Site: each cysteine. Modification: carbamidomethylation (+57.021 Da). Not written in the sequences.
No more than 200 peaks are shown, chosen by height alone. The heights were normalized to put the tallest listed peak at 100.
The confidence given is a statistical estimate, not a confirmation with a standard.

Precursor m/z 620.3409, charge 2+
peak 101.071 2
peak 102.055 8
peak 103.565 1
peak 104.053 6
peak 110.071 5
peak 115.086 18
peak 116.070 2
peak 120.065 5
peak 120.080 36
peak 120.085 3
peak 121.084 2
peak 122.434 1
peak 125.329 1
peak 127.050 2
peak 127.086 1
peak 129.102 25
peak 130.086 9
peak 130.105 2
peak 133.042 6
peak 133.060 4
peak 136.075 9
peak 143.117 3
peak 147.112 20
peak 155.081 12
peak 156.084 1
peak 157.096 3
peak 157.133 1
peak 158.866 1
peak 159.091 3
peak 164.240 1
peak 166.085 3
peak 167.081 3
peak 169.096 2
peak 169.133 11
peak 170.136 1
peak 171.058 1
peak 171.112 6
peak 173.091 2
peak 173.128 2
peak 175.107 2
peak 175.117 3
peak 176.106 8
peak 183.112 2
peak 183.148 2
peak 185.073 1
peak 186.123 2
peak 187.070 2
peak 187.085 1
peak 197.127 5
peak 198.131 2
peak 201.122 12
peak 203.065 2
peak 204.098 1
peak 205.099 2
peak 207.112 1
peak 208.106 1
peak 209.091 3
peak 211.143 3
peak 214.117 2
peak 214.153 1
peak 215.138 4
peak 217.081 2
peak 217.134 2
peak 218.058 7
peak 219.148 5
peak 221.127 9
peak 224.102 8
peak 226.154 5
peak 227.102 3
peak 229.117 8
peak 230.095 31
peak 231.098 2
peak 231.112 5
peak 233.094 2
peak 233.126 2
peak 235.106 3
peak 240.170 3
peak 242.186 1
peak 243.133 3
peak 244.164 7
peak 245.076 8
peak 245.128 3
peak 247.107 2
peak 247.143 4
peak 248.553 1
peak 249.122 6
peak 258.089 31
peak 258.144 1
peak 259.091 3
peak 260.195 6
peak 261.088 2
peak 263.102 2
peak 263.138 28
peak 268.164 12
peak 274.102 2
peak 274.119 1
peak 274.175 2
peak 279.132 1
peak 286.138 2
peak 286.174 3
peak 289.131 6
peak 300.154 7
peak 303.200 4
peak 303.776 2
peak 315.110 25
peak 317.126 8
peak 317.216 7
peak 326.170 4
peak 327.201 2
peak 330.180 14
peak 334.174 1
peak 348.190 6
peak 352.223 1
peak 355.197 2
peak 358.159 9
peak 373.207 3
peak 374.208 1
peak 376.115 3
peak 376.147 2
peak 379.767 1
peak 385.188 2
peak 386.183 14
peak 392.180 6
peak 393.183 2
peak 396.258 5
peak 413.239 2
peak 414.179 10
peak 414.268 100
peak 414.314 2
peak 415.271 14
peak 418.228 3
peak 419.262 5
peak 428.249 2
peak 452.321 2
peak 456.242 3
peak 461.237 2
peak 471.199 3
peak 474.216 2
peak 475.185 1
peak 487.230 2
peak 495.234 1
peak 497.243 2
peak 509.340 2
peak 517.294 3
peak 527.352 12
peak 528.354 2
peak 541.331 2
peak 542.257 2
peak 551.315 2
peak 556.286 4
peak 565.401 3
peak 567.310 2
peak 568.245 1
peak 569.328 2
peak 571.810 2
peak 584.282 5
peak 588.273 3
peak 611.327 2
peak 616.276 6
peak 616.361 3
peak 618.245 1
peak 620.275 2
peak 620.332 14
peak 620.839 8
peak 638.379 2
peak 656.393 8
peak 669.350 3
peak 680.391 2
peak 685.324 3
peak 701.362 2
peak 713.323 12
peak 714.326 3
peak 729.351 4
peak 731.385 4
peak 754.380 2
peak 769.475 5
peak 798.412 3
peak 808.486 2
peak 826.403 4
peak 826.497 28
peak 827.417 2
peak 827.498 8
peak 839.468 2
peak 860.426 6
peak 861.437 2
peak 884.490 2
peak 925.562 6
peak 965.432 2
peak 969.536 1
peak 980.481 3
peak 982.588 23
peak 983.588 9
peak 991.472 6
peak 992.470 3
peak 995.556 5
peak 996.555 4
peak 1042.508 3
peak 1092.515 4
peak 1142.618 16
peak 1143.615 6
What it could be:
1. PCGVGLEIPGLK [99%]
Modifications: only the fixed ones; Molecular formula: C55H94N14O16S; Calculated monoisotopic mass: 1238.6693 Da; Explained intensity: 52%; Bonds covered: 11 of 11; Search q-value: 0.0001; Observed mass: 1238.667 Da; Order not fixed by the main ion series: none
Assignments:
y1: 147.112
y2: 260.195
y3: 317.216
y4: 414.268
y5: 527.352
y6: 656.393
y7: 769.475
y8: 826.497
y9: 925.562
y10: 982.588
y11: 1142.618
y11++: 571.810
b2: 258.089
b3: 315.110
b4: 414.179
b5: 471.199
b6: 584.282
b7: 713.323
b8: 826.403
b10: 980.481
y1-H2O: 129.102
y1-NH3: 130.086
y2-H2O: 242.186
y4-H2O: 396.258
y6-H2O: 638.379
y8-H2O: 808.486
a2: 230.095
a4: 386.183
a6: 556.286
a8: 798.412
precursor-H2O++: 611.327
PG-CO internal: 127.086
GL-CO internal: 143.117
PG internal: 155.081
GV internal: 157.096
GL internal: 171.112
IP-CO internal: 183.148
IP internal: 211.143
GVG internal: 214.117
LE-CO internal: 215.138
CG internal: 218.058
LE internal: 243.133
IPG internal: 268.164
GLE internal: 300.154
CGV internal: 317.126
GVGL internal: 327.201
GLEI internal: 413.239
imm(E): 102.055
imm(C(cam)): 133.042
y1-H2O isotope: 130.105
PG internal isotope: 156.084
a2 isotope: 231.098
b2 isotope: 259.091
y4 isotope: 415.271
y5 isotope: 528.354
b7 isotope: 714.326
y8 isotope: 827.498
y10 isotope: 983.588
y11 isotope: 1143.615

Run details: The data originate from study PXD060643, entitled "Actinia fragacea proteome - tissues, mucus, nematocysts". The sample analysed here came from Actinia fragacea. Sample details: extract: SDT buffer protein extract, trypsin digest. Peptides were generated by digestion with trypsin. MS2 spectra: HCD, acquired on Q Exactive HF.